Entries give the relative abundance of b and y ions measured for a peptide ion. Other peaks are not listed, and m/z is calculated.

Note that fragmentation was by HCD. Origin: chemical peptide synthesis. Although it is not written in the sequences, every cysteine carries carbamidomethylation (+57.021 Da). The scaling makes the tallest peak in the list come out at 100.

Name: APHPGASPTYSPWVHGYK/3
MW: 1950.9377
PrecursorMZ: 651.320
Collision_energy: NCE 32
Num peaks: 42
147.113 9 y1+
169.097 3 b2+
302.166 2 y5++
306.156 32 b3+
309.653 2 b7++
310.176 7 y2+
358.180 6 b8++
367.198 24 y3+
395.206 3 y6++
403.209 1 b4+
408.704 7 b9++
443.732 61 y7++
460.230 2 b5+
487.248 18 y8++
490.235 4 b10++
504.257 53 y4+
531.267 8 b6+
533.751 3 b11++
568.780 2 y9++
582.278 3 b12++
603.325 32 y5+
618.299 31 b7+
619.304 9 y10++
667.830 4 y11++
675.317 2 b13++
711.346 1 y12++
715.352 2 b8+
775.375 2 y14++
789.404 31 y6+
793.381 3 b15++
816.400 31 b9+
823.902 12 y15++
886.457 100 y7+
892.431 1 y16++
903.423 1 b17++
973.489 36 y8+
979.463 13 b10+
1066.495 10 b11+
1136.552 15 y9+
1237.600 5 y10+
1334.653 7 y11+
1448.696 1 b14+

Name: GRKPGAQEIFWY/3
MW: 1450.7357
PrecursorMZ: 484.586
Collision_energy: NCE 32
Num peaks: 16
182.081 100 y1+
214.130 8 b2+
284.172 1 b6++
342.225 5 b3+
348.201 9 b7++
368.160 8 y2+
412.722 62 b8++
469.264 52 b9++
496.299 2 b5+
542.799 25 b10++
567.336 9 b6+
635.838 4 b11++
695.395 10 b7+
824.437 32 b8+
937.521 16 b9+
1084.590 15 b10+

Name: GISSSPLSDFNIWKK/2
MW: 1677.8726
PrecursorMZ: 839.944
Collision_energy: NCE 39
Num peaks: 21
147.113 23 y1+
171.113 100 b2+
258.145 39 b3+
275.208 54 y2+
345.177 4 b4+
432.209 4 b5+
461.287 74 y3+
519.274 3 y8++
529.262 2 b6+
574.371 21 y4+
575.816 4 y9++
624.343 13 y10++
688.414 16 y5+
835.482 26 y6+
950.509 12 y7+
1037.542 49 y8+
1150.625 15 y9+
1247.678 32 y10+
1334.710 5 y11+
1421.742 2 y12+
1508.774 3 y13+